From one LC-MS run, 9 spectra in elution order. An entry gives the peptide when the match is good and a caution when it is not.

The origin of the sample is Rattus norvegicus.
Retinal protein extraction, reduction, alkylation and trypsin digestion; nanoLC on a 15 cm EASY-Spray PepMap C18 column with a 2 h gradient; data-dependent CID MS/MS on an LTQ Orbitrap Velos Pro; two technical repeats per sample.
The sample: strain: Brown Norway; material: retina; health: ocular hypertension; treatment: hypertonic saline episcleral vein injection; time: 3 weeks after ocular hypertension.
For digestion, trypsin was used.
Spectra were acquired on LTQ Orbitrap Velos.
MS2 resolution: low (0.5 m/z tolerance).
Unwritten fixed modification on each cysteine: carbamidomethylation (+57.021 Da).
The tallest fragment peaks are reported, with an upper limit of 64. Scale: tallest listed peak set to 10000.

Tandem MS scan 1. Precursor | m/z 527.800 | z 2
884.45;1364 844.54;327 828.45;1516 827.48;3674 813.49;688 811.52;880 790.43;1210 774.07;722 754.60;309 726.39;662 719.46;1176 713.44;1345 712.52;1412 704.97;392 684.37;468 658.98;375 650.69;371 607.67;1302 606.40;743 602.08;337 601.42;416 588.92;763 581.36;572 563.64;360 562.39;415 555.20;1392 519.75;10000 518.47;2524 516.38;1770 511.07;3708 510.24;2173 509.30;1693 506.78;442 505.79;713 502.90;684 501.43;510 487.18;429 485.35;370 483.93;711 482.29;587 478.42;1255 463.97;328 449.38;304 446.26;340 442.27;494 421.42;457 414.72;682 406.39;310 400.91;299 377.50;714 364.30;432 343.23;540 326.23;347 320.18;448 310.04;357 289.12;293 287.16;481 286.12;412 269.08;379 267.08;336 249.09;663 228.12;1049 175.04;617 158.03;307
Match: VKDPNSGLPK
Chance of being right: 65%
Alternatives: another sequence or form 35%
Annotation:
precursor-NH3++	519.75
y8+	827.48
y8+ isotope	828.45
y7+	712.52
y9++	478.42
b2+	228.12
b8+	811.52
b3+	343.23
y5+	501.43
b3-NH3+	326.23

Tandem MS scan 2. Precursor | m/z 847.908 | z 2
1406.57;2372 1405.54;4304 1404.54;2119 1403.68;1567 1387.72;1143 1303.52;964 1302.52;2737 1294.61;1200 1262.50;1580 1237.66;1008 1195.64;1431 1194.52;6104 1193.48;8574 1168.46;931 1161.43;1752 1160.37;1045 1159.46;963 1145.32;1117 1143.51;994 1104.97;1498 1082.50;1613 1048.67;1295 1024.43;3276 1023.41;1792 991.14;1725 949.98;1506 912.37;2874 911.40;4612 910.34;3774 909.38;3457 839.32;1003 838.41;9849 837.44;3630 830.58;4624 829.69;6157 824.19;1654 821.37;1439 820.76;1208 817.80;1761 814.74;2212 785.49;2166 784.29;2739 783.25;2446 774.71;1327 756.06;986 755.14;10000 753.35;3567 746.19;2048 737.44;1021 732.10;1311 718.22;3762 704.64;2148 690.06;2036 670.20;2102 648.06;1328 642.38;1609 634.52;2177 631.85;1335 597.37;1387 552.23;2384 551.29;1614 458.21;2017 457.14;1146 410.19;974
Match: ADTLTPEECQQFKK
Chance of being right: 90%
Molecular formula: C72H115N19O26S
Annotation:
y12++	755.14
y6+	838.41
y9+	1193.48
y9+ isotope	1194.52
y11++	704.64
y6-NH3+	821.37
y9++	597.37
y10++	648.06
y10+	1294.61
b10+	1145.32
y6+ isotope	839.32

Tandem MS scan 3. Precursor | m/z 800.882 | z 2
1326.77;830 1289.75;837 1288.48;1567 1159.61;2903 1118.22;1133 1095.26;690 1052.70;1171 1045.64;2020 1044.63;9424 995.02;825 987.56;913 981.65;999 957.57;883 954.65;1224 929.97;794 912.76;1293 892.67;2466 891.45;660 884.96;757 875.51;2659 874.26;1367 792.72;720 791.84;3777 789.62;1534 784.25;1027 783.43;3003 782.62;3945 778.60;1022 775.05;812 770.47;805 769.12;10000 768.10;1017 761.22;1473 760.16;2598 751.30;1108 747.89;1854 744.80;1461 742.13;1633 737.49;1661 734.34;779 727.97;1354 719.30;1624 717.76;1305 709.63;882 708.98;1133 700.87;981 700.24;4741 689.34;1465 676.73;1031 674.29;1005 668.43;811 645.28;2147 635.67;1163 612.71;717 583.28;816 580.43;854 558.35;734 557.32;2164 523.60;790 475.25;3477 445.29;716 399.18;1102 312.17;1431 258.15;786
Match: no peptide assigned

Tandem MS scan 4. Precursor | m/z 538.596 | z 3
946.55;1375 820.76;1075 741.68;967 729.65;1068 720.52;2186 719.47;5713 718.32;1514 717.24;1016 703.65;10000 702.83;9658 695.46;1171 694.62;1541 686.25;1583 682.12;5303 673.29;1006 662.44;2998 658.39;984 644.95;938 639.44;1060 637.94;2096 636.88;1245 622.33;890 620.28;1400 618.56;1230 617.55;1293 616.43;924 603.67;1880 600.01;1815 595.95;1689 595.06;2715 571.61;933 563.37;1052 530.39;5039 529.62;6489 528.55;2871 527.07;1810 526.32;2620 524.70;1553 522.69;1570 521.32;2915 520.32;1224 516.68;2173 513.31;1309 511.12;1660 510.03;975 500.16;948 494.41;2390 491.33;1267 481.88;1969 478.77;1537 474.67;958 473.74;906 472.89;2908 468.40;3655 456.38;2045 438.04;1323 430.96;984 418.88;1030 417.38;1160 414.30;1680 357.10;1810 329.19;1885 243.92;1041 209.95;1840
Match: none found

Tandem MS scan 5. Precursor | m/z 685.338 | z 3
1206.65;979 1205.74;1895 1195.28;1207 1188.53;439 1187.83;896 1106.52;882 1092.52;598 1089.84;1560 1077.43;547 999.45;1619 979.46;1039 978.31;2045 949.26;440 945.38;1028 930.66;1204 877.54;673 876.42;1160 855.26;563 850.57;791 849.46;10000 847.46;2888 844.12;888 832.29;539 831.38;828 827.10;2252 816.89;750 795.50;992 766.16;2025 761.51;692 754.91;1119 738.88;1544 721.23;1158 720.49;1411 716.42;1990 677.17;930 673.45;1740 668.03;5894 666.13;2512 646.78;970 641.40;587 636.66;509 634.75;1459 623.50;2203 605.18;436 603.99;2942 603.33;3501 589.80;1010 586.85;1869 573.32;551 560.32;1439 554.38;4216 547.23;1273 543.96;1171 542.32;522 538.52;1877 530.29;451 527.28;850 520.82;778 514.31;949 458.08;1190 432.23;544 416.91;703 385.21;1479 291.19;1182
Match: no peptide assigned

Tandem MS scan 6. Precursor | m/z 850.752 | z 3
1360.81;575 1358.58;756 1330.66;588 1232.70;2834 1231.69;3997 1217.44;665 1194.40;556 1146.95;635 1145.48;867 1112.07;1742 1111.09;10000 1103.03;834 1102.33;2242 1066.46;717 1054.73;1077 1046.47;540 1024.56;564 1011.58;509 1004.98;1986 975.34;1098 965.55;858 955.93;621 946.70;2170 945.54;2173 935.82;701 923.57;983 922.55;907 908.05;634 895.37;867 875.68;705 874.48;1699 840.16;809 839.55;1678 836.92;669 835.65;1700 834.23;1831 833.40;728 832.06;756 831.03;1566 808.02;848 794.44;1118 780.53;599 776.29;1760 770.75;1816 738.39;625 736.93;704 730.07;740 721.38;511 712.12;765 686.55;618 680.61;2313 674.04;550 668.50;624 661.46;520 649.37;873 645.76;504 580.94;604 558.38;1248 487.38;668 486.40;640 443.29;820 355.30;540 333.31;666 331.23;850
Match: no reliable match

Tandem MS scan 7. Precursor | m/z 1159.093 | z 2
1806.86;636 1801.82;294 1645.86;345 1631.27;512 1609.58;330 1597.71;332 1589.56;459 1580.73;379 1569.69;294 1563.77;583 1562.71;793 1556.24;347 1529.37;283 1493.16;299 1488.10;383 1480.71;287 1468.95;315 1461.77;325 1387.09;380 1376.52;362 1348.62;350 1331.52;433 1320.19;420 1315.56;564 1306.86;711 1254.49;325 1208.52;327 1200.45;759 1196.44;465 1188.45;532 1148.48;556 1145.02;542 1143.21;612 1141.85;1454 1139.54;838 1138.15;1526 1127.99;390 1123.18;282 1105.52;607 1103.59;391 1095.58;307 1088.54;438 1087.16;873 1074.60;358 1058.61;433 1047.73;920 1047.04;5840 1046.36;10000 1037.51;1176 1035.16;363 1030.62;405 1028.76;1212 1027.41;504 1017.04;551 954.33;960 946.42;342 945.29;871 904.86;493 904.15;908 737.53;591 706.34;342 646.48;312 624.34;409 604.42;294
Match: no confident match

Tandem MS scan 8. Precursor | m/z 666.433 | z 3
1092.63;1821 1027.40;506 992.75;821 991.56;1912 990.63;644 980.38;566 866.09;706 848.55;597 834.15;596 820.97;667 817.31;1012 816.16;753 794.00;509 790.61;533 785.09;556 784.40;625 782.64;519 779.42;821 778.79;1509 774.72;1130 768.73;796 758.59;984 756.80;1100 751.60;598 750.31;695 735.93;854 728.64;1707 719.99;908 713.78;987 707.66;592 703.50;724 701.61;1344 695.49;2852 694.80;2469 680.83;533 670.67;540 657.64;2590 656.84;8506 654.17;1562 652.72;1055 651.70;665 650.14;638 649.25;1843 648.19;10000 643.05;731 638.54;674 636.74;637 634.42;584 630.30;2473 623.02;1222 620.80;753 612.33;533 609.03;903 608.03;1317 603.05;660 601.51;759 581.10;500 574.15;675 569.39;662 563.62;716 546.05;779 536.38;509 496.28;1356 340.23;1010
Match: none found

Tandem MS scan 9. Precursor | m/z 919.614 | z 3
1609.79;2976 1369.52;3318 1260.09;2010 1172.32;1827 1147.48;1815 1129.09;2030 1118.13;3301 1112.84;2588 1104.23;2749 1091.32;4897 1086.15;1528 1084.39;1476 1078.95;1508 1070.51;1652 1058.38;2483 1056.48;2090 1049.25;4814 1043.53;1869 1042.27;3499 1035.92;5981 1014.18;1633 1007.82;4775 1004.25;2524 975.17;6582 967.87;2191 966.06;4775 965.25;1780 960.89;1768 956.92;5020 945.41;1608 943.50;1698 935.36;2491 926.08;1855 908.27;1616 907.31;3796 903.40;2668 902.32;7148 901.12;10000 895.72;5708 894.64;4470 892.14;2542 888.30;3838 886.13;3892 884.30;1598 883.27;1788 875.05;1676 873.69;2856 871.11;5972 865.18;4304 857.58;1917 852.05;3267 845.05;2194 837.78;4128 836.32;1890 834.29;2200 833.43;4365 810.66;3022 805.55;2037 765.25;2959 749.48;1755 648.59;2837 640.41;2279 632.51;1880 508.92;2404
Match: not identified